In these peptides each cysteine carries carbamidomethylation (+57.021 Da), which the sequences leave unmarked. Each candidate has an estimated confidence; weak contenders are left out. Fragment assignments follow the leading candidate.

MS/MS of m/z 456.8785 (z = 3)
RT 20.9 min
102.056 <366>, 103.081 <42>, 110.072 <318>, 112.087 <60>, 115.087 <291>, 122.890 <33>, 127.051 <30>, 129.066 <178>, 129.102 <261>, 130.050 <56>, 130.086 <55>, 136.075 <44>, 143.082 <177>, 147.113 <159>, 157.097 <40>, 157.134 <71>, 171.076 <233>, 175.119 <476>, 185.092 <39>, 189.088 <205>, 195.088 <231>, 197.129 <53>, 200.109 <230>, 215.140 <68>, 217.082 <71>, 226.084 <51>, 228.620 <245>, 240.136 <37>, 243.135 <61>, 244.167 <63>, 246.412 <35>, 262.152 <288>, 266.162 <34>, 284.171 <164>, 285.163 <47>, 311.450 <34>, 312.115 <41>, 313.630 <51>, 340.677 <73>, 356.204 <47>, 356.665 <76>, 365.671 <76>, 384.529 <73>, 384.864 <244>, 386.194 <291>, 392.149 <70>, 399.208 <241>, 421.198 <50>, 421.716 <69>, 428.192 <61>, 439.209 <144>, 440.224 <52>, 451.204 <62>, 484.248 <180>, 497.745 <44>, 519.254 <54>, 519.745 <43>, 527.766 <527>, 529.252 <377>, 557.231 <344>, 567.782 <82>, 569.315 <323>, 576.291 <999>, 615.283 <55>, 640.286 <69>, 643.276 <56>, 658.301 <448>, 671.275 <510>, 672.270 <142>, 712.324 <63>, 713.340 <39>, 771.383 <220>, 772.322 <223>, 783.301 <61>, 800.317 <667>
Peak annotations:
- b6, 800.317
- b5, 671.275
- y1, 175.119
- immonium E, 102.056
- b4, 557.231
- y5, 569.315
- immonium H, 110.072
- y2, 262.152
- y4(2+), 228.620
- y3, 399.208
- y3(2+), 200.109
- a6, 772.322
- y4-NH3, 439.209
- y6-H2O(2+), 340.677
- b6-NH3(2+), 392.149
- prec-NH3(3+), 451.204
- b6-NH3, 783.301
- b3, 428.192
- immonium R-NH3, 112.087
- a1, 130.050
- a5, 643.276
- y5(2+), 285.163
Suggested sequence: (+42.01)-DRNENEIGHSR 60%
Precursor neutral mass: 1367.614 Da

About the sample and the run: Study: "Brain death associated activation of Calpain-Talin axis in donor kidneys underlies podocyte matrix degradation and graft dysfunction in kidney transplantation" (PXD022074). The material is from Homo sapiens. Experimental condition: run type: fraction series; material: kidney cortex biopsy, pooled; fraction: gel slice 17. The proteins underwent trypsin digestion. Acquired on Q Exactive HF.